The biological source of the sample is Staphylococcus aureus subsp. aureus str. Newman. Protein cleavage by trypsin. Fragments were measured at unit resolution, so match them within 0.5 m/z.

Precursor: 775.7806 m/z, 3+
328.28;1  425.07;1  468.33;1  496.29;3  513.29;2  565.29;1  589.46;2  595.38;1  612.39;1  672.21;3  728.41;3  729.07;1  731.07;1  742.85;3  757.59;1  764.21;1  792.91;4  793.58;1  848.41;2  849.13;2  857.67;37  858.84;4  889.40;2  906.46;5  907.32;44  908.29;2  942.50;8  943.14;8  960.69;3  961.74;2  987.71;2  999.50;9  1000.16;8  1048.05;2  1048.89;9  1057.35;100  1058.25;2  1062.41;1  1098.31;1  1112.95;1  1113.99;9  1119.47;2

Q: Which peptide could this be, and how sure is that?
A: VLDNAVEELELITGQK(+8)PLVTK(+8)
P(correct): 0.99
Next best: n/a

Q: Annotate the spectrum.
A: y(12)++ = 672.21; y(13)++ = 728.41; y(14)++ = 792.91; y(15)++ = 857.67; y(16)++ = 907.32; y(17)++ = 942.50; y(18)++ = 999.50; y(19)++ = 1057.35; y(20)++ = 1113.99; y(20)+++ = 742.85; b(5) = 513.29; y(15)-H2O++ = 848.41; y(19)-H2O++ = 1048.05; y(19)-NH3++ = 1048.89; b(5)-NH3 = 496.29

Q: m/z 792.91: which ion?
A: The ion y(14)++ gives the peak at m/z 792.91; it corresponds to the last 14 residues (ELELITGQKPLVTK), charge 2+.

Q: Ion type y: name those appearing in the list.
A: y12, y13, y14, y15, y16, y17, y18, y19 and y20.

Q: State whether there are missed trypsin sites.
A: Zero missed sites.

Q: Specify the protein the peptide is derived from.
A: Large ribosomal subunit protein uL5 (rplE, A6QJ80), residues 49 to 69.